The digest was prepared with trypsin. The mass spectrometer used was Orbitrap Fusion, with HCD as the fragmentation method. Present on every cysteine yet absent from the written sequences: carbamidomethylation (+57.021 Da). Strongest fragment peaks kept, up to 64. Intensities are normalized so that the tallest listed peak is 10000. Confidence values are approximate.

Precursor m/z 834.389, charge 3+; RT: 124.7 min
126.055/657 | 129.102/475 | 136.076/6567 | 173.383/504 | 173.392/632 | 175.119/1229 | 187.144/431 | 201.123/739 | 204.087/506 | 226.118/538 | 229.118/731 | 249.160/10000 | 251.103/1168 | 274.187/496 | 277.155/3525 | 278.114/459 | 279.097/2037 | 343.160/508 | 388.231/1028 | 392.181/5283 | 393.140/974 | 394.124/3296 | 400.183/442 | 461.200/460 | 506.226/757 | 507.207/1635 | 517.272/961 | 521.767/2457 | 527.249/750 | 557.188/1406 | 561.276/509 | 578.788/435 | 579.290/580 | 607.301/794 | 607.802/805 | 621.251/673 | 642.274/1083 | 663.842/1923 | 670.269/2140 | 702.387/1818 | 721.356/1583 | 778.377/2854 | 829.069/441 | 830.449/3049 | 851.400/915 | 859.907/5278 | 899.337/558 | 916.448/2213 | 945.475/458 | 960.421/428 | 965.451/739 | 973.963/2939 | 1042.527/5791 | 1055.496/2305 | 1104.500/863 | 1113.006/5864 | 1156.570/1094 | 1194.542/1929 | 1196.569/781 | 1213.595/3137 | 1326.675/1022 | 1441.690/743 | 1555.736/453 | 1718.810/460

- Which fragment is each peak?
  249.16 = a2; 136.08 = imm Y; 1113.01 = y19++; 1042.53 = y9; 392.18 = b3; 859.91 = y15++; 277.16 = b2; 394.12 = int(DYD); 1213.60 = y11; 830.45 = y7; 973.96 = y17++; 778.38 = y14++; 521.77 = y9++; 1055.50 = y18++; 916.45 = y16++; 670.27 = b5; 279.10 = int(YD); 1194.54 = y20++; 663.84 = y12++; 702.39 = y6; 507.21 = int(DYDI); 721.36 = y13++; 557.19 = int(YDYD); 175.12 = y1; 251.10 = int(YD-CO); 1156.57 = y10; 642.27 = a5; 388.23 = y3; 1326.68 = y12; 393.14 = int(YND); 517.27 = y4; 851.40 = y15-NH3++; 1104.50 = y19-NH3++; 607.80 = y11++ iso1; 607.30 = y11++; 1196.57 = y11-NH3; 506.23 = int(DIYN); 1441.69 = y13; 201.12 = int(DI-CO); 965.45 = y17-NH3++; 229.12 = int(DI); 579.29 = y10++ iso1; 343.16 = int(NDL); 274.19 = y2; 1718.81 = y15; 278.11 = int(YN); 945.48 = y8; 1555.74 = y14; 400.18 = int(NDLG); 578.79 = y10++

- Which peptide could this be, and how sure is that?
  1. IYDYDIYNDLGNPDQGKENVR (99%)

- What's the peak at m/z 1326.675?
  Peak at m/z 1326.675, assigned y12: the last 12 residues (LGNPDQGKENVR), charge 1+.

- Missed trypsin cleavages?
  Yes; the enzyme missed 1, after K17.

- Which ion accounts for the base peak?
  m/z 249.160 corresponds to a2, i.e. the first 2 residues (IY), charge 1+, minus CO.

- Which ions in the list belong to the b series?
  b2, b3 and b5.